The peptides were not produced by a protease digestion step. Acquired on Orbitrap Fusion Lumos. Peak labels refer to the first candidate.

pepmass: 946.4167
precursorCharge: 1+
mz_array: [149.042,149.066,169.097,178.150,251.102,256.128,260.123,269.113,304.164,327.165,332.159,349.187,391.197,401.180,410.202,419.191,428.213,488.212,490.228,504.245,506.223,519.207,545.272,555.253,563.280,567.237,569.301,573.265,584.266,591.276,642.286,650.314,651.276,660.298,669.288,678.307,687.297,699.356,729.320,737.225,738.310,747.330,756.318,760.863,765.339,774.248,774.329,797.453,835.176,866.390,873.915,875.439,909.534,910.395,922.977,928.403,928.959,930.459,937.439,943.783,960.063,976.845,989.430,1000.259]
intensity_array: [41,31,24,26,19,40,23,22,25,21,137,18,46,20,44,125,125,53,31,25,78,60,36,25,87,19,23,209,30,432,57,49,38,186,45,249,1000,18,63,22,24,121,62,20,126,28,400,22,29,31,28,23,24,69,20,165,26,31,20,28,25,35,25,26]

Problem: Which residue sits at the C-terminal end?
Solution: It is tyrosine (Y).

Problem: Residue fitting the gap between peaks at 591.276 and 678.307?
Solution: The spacing comes out at 87.031. That corresponds to serine (S), residue mass 87.032.

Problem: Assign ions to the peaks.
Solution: 169.097 PA internal; 251.102 y2-H2O; 256.128 ASP internal; 260.123 b3; 269.113 y2; 327.165 ASPA internal; 332.159 PAY internal; 410.202 b5-H2O; 419.191 SPAY internal; 428.213 b5; 506.223 PAYSS internal; 519.207 y4; 563.280 a6; 573.265 b6-H2O; 591.276 b6; 650.314 a7; 660.298 b7-H2O; 669.288 y6-H2O; 678.307 b7; 687.297 y6; 747.330 b8-H2O; 756.318 y7-H2O; 765.339 b8; 774.329 y7; 928.403 prec-H2O

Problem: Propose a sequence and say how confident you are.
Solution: TASPAYSSY
Reliability: high
Alternatives: n/a

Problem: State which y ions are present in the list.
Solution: y2, y4, y6 and y7.

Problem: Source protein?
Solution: Hepatocyte growth factor-regulated tyrosine kinase substrate (HGS, O14964, Homo sapiens), residues 655 to 663.

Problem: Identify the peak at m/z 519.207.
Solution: m/z 519.207, ion y4, the last 4 residues (YSSY), charge 1+.